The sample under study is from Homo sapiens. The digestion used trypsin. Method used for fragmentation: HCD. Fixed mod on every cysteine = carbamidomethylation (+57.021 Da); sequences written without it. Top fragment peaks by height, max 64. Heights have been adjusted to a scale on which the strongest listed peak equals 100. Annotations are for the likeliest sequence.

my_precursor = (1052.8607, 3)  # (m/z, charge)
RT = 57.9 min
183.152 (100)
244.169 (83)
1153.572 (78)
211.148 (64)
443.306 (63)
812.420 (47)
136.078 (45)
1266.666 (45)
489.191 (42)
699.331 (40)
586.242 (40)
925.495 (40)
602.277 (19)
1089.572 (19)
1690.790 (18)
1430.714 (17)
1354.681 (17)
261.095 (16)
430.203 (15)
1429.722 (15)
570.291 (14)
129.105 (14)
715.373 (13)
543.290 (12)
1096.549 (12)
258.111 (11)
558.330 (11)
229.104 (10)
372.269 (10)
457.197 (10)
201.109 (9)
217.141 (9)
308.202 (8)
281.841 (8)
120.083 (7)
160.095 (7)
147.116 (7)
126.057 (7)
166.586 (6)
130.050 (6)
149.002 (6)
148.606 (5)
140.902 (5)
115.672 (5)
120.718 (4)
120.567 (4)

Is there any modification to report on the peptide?
Yes, list oxidation on M21.

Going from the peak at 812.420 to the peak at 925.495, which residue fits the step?
The gap amounts to 113.075; the matching residue is leucine or isoleucine (L/I) at residue mass 113.084.

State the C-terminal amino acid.
Lysine, symbol K.

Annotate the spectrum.
y1 +K = 147.116, y2 +P = 244.169, y3 +K = 372.269, y4 +A = 443.306, y5 +D = 558.330, y9 = 1096.549, y10 +G = 1153.572, y11 +L = 1266.666, y12 +Y = 1429.722, y12^2 = 715.373, b2 +LP = 211.148, b3 +P = 308.202, b5 +MM = 570.291, b6 +E = 699.331, b7 +I = 812.420, b8 +I = 925.495, b12 = 1354.681, y1-H2O = 129.105, y10-CH4SO = 1089.572, a2 = 183.152, internal-PM-CO = 201.109, internal-PM = 229.104, internal-EQ = 258.111, internal-ME = 261.095, internal-TAEQ = 430.203, internal-PMME = 489.191, internal-PPMME = 586.242, internal-PMMEI = 602.277, imm. Y = 136.078, y12 M+1 = 1430.714

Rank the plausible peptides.
1) LPPMMEIITAEQLMEYLGDYM[Oxidation]LDAKPK (98%)

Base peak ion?
At m/z 183.152: a2, corresponding to the first 2 residues (LP), charge 1+, minus CO.

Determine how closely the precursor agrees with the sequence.
Calculated m/z 1052.8507 implies an error of +9.5 ppm.

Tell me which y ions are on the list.
y1, y2, y3, y4, y5, y9, y10, y11 and y12.